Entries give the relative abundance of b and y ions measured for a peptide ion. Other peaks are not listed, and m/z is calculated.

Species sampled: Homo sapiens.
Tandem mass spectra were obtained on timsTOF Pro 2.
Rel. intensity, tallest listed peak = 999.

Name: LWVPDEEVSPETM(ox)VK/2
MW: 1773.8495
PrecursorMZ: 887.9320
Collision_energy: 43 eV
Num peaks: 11
300.171 792 b2
399.239 782 b3
611.319 396 b5
623.307 641 y5
720.360 716 y6
807.392 999 y7
869.404 603 b7
906.460 933 y8
968.472 923 b8
1055.504 773 b9
1376.625 792 y12

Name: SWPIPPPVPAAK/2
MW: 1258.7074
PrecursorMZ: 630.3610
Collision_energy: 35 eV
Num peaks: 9
274.119 660 b2
371.171 449 b3
386.240 610 y4
484.255 330 b4
582.361 745 y6
679.414 500 y7
776.466 999 y8
889.551 525 y9
986.603 669 y10

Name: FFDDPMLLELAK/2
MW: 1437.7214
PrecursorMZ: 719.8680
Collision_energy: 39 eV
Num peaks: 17
295.144 232 b2
331.234 110 y3
410.171 399 b3
460.277 836 y4
525.198 220 b4
573.361 350 y5
622.251 163 b5
686.445 338 y6
753.291 292 b6
817.485 425 y7
914.538 399 y8
979.459 334 b8
1029.565 232 y9
1108.502 277 b9
1144.592 999 y10
1291.660 179 y11
1292.623 167 b11

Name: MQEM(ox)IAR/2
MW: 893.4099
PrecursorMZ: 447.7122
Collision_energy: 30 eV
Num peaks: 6
260.106 586 b2
359.240 644 y3
389.149 637 b3
506.276 514 y4
635.318 521 y5
763.377 999 y6

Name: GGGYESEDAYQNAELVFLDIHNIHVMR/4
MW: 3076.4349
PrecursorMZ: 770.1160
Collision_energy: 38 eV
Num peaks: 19
464.178 423 b5
567.795 542 y9++
680.252 440 b7
697.872 500 y11++
747.406 999 y12++
769.414 186 y6
795.279 711 b8
866.316 364 b9
868.469 491 y14++
903.988 618 y15++
961.009 525 y16++
1019.557 660 y8
1025.039 728 y17++
1134.584 186 y9
1199.602 601 y20++
1247.668 440 y10
1271.481 398 b12
1342.518 483 b13
1394.736 245 y11

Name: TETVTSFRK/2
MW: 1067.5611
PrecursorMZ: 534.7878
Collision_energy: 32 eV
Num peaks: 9
303.214 56 y2
332.145 472 b3
431.214 385 b4
537.314 453 y4
638.362 682 y5
737.430 689 y6
838.478 999 y7
922.463 372 b8
967.521 304 y8